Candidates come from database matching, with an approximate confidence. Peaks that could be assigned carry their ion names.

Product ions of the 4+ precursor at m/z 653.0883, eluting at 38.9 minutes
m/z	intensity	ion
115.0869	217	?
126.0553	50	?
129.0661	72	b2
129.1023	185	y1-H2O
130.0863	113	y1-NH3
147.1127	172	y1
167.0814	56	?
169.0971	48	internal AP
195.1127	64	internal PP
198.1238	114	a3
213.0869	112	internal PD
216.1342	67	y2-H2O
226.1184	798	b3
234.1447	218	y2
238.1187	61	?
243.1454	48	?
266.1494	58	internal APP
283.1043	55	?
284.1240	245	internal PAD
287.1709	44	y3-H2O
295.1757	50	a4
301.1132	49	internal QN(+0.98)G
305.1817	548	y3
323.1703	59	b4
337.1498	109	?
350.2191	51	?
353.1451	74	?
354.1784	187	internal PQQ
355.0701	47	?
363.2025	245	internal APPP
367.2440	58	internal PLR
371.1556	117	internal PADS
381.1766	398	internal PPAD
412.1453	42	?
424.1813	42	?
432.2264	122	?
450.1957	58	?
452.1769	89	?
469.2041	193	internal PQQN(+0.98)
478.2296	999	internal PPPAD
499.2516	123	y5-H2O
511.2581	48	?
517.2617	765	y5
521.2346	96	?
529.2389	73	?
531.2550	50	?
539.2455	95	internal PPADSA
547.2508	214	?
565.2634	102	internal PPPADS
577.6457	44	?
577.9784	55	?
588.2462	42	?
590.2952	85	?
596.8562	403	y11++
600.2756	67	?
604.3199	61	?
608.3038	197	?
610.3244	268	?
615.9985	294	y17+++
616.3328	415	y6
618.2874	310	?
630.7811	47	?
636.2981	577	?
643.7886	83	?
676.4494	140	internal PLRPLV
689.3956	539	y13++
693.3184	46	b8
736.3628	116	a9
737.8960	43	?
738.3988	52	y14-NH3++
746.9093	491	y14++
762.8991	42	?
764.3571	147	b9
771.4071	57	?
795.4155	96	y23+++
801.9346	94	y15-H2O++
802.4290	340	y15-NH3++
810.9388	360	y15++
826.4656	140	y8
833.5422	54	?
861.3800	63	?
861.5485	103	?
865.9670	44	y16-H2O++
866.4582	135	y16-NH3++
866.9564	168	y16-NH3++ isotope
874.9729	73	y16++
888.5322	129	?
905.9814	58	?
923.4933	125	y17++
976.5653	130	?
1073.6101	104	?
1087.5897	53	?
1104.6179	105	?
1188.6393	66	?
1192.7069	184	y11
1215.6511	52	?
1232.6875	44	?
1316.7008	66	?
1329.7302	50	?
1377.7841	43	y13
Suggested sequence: GAPPPADSAPQQN(+0.98)GQPLRPLVPDASK
Conf.: 99%
Alternative assignments: -
Modified residues: deamidation on N13; Formula: C113H181N33O38; Calculated monoisotopic mass: 2608.3245 Da; Precursor mass error: -0.2 ppm; Species: Homo sapiens; Order not fixed by the main ion series: G1-A2, P5-S8, G14-Q15, P16-R18, P19-L20, P22-D23

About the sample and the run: The biological source of the sample is Homo sapiens. How were the ions fragmented? By HCD.